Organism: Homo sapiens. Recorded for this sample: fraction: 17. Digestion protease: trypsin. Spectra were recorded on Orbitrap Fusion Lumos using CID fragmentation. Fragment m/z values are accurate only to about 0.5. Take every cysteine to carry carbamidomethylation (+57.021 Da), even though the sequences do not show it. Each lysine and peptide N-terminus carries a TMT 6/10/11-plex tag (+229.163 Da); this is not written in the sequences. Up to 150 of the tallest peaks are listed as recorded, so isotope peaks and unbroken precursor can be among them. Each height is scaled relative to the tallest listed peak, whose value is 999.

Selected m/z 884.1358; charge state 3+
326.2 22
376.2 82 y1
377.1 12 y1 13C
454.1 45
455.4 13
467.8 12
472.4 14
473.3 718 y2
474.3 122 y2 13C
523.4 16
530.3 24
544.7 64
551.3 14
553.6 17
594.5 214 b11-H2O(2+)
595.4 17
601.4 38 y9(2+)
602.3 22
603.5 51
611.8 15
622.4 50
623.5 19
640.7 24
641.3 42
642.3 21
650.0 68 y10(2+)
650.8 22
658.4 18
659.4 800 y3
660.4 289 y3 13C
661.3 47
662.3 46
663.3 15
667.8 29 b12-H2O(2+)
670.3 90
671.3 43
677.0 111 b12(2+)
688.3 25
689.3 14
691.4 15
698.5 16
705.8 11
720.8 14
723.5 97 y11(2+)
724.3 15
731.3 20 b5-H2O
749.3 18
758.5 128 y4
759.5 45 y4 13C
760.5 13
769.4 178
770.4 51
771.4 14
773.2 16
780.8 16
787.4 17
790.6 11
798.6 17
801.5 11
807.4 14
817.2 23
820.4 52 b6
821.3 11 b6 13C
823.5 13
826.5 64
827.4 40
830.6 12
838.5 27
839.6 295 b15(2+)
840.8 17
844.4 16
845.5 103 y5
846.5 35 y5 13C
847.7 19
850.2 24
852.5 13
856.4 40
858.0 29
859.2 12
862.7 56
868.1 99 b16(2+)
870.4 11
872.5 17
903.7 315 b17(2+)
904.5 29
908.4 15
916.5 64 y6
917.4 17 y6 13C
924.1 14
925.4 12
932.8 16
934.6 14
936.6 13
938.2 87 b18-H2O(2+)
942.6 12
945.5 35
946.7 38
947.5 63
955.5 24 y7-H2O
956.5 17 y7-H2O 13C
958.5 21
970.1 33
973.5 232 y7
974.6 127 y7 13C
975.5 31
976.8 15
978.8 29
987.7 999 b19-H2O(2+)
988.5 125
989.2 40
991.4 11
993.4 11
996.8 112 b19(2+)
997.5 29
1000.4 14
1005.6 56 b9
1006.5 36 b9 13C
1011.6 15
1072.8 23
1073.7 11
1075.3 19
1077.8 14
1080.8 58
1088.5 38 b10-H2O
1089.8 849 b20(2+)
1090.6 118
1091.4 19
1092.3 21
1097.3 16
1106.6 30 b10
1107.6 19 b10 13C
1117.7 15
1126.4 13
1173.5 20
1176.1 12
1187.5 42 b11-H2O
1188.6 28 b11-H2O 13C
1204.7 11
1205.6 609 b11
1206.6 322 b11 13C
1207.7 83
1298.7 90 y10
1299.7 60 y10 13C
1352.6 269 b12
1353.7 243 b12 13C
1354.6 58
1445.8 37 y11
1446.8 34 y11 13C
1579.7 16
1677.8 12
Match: MSDVSAGGATVFPEVGASVWPK
How sure: very high, 99%
Precursor mass error: -0.8 ppm
Matched intensity: 74%
Bond coverage: 13 of 21
Taxon: Homo sapiens
Measured neutral mass: 2649.386 Da
Order not fixed by the main ion series: M1-A6, G7-A9, E14-V15